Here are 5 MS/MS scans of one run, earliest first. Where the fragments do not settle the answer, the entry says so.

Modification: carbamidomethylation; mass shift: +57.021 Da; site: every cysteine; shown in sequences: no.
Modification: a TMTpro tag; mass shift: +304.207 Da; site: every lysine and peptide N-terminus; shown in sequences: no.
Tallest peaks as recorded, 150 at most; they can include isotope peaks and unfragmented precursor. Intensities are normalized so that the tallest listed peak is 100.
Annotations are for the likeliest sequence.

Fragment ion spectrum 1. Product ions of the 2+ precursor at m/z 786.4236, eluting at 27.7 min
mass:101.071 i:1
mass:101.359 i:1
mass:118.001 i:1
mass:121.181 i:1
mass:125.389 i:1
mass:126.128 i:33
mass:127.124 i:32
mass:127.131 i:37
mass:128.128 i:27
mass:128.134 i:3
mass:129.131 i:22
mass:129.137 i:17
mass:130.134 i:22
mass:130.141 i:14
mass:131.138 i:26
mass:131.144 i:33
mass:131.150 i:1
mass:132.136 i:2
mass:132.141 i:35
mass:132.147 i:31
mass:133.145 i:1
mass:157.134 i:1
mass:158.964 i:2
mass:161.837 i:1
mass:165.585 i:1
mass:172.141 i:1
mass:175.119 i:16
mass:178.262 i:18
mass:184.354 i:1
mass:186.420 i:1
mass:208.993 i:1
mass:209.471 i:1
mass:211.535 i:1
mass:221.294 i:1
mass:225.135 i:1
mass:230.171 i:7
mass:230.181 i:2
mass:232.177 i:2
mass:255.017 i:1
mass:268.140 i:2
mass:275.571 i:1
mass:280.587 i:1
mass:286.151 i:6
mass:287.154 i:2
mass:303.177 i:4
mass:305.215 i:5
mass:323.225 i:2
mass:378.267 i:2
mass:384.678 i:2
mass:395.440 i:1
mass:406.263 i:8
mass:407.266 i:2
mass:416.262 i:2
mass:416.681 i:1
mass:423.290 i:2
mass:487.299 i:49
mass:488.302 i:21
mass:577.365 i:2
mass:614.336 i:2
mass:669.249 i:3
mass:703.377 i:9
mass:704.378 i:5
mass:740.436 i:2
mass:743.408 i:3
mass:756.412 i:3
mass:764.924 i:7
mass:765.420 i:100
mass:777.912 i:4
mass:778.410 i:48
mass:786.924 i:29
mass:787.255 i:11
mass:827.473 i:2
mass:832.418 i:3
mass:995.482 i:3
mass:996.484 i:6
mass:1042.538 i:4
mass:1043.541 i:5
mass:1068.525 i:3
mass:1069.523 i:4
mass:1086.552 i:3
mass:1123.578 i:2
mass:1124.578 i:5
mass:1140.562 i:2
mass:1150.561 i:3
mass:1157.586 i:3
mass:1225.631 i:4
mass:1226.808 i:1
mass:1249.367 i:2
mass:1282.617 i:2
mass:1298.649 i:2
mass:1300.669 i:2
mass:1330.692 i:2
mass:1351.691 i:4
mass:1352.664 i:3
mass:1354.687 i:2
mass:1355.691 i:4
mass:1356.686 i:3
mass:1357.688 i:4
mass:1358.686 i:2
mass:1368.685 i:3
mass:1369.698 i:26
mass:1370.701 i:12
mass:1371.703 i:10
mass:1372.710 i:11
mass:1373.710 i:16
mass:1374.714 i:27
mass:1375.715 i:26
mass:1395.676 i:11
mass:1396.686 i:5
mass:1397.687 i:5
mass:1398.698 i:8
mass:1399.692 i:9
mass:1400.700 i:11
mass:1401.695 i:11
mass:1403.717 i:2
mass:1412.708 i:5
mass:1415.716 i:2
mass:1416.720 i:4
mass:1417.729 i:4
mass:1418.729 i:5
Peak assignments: -
Best match: no peptide assigned

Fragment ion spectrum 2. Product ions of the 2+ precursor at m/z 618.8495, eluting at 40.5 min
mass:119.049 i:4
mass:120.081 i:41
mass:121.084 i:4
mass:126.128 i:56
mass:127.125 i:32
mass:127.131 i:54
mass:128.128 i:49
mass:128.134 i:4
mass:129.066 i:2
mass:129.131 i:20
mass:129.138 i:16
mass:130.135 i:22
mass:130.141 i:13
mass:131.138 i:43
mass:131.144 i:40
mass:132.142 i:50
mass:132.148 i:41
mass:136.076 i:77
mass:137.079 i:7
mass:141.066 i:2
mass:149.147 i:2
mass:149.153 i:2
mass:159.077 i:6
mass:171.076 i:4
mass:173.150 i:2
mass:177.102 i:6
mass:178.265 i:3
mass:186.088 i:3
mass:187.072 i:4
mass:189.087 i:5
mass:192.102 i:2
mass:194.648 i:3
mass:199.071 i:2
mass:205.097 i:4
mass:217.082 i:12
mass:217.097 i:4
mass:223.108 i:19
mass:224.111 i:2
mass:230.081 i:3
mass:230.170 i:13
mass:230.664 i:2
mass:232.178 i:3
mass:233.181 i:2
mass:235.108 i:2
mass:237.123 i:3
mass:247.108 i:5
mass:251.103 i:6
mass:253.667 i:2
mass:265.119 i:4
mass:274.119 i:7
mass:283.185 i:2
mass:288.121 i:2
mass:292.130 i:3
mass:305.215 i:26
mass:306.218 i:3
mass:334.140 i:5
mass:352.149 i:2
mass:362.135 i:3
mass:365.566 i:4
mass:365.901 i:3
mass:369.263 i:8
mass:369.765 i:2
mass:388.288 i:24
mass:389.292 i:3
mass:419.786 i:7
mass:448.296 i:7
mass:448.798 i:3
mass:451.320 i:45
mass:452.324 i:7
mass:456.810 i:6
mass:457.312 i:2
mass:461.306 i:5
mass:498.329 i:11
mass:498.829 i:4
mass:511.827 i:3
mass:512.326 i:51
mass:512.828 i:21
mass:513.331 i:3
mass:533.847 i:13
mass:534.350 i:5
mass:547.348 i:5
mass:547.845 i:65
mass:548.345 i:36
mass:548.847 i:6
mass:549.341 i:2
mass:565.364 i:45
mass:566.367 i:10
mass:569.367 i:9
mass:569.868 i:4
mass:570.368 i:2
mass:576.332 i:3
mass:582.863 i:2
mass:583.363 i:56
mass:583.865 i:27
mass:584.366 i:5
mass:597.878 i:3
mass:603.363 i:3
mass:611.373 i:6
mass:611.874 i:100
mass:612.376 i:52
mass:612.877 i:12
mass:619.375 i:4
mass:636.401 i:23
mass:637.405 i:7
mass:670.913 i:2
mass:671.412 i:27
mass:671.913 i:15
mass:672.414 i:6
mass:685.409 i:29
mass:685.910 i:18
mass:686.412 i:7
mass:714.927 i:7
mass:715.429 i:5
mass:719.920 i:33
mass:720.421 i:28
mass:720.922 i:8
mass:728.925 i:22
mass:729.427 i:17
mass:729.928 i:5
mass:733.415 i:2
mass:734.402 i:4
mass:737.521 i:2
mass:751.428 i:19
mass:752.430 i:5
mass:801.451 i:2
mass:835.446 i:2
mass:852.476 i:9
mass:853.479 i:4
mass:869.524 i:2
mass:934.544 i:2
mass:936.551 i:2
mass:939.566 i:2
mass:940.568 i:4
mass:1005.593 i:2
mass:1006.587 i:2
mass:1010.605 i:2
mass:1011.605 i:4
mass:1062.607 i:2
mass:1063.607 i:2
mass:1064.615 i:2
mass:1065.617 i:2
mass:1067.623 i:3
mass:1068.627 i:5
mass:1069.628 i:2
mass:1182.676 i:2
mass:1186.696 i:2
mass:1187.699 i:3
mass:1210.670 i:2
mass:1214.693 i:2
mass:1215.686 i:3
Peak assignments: -
Best match: unidentified

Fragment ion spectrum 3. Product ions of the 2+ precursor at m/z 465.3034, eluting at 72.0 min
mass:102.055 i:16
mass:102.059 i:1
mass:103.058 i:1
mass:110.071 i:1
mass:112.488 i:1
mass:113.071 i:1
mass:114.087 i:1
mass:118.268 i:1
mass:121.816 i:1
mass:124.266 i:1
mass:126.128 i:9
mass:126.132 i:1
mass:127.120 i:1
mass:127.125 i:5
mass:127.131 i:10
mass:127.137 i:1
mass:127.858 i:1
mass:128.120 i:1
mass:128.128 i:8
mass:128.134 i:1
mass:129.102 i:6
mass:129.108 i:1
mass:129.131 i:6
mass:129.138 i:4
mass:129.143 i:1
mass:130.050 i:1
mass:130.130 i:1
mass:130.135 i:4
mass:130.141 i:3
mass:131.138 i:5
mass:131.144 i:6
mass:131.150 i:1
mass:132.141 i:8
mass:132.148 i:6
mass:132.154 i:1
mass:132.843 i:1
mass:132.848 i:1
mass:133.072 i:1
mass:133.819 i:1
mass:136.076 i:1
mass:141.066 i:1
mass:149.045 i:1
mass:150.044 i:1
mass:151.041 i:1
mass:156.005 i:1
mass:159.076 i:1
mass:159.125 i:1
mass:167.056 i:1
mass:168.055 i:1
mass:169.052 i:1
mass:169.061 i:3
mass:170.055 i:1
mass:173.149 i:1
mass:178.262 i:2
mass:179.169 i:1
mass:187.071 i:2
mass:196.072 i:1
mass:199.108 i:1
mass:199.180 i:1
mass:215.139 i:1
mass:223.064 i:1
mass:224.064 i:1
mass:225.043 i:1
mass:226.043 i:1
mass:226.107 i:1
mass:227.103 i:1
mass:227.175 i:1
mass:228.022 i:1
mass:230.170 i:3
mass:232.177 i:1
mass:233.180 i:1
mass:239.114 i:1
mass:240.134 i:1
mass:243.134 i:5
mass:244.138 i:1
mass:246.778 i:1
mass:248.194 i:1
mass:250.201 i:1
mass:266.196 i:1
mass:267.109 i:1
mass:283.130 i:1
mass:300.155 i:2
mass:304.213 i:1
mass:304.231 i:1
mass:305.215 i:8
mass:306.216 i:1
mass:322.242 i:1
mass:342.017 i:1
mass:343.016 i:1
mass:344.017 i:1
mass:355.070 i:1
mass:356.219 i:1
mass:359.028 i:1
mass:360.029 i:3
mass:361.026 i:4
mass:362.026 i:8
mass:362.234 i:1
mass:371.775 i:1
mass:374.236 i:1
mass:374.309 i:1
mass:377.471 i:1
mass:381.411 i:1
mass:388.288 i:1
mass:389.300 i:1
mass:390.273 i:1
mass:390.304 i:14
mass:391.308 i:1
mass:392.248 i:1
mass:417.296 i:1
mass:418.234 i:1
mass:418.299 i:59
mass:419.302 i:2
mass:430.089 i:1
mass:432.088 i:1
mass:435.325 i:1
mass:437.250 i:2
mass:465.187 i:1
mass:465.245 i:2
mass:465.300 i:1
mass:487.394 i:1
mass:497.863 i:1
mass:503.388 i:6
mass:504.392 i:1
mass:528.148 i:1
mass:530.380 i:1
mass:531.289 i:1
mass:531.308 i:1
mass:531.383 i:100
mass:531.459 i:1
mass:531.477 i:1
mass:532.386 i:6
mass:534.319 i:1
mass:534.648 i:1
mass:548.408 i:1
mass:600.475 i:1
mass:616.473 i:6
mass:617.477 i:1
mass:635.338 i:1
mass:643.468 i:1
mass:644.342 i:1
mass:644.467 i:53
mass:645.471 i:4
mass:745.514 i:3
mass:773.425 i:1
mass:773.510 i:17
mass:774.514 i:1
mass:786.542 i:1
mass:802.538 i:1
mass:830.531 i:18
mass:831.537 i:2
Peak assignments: -
Best match: unassigned

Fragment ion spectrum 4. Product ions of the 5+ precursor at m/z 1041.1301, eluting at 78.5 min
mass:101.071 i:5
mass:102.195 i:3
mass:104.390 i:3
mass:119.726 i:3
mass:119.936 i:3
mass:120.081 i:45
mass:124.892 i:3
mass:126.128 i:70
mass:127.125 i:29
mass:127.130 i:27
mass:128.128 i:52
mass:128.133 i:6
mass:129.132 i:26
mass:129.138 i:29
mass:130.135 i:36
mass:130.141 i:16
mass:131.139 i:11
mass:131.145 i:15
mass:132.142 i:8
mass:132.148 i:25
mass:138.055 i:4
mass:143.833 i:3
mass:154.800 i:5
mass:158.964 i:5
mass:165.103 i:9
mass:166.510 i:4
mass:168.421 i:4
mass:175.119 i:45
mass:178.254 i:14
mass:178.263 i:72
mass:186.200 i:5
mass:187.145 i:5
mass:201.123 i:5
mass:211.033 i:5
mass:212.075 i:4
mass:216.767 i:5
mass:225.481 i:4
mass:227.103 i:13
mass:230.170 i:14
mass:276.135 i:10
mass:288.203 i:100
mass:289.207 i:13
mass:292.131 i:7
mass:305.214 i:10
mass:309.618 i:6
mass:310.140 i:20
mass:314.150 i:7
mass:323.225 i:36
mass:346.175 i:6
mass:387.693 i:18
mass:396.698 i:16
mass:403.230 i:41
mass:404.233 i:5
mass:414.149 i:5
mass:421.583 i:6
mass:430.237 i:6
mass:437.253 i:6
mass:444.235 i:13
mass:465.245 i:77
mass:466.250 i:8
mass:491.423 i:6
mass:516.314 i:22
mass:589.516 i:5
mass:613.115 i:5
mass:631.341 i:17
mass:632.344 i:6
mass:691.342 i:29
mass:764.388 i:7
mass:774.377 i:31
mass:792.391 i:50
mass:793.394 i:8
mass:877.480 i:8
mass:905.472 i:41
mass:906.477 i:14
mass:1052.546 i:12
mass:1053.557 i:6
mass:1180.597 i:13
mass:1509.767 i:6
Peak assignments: -
Best match: not identified

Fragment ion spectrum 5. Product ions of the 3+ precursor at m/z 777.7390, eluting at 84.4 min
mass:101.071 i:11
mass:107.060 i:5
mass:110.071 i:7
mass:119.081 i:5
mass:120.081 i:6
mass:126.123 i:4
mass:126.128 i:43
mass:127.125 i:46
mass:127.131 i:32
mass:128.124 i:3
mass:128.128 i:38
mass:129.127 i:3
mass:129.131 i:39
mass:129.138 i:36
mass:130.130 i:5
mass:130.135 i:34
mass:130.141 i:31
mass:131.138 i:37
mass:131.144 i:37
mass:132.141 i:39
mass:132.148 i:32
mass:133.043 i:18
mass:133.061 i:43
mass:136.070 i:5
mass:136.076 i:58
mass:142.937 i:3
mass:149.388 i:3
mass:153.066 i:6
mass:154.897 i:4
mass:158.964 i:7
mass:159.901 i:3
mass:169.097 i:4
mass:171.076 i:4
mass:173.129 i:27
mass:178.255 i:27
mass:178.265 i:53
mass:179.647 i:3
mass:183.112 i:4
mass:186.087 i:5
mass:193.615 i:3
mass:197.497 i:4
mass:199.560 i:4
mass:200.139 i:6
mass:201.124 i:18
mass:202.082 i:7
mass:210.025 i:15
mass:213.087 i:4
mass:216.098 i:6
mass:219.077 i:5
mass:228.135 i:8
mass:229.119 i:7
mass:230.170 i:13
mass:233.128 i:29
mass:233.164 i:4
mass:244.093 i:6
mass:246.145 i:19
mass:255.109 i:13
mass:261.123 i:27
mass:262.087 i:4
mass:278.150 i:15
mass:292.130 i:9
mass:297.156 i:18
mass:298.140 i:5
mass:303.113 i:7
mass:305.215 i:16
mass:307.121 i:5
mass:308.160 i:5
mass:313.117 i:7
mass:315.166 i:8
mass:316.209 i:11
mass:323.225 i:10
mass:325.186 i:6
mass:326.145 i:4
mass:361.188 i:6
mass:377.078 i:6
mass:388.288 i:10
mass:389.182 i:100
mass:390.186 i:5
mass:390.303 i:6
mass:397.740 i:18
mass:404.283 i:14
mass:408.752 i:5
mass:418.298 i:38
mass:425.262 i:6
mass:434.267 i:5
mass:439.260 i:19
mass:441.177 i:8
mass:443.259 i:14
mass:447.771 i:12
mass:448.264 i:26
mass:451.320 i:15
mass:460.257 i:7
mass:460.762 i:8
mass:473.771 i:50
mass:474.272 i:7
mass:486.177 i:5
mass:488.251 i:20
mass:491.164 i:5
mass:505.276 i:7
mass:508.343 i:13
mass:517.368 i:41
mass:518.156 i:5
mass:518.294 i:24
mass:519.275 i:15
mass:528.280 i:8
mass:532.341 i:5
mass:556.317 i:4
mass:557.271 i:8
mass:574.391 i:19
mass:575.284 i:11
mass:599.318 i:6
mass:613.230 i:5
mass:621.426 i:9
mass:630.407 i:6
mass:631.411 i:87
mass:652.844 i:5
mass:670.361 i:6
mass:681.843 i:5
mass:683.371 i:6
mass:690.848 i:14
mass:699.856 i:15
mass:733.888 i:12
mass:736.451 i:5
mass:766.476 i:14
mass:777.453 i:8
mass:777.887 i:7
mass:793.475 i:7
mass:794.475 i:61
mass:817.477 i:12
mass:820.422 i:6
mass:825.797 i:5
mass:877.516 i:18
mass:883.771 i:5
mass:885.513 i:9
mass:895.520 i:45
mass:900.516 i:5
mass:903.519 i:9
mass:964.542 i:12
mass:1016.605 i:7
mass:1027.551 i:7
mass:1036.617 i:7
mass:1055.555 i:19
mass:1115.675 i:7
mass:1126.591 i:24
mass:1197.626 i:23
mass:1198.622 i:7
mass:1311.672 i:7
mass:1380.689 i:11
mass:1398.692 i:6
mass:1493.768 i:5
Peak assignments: -
Best match: no reliable match

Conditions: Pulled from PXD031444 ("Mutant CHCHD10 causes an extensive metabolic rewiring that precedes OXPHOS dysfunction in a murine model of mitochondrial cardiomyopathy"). The analysed material came from Mus musculus. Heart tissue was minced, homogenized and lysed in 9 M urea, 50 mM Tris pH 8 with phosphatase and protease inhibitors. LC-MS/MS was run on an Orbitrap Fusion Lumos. Sample details: material: heart. Proteins were digested with trypsin. These are HCD spectra acquired on Orbitrap Fusion Lumos.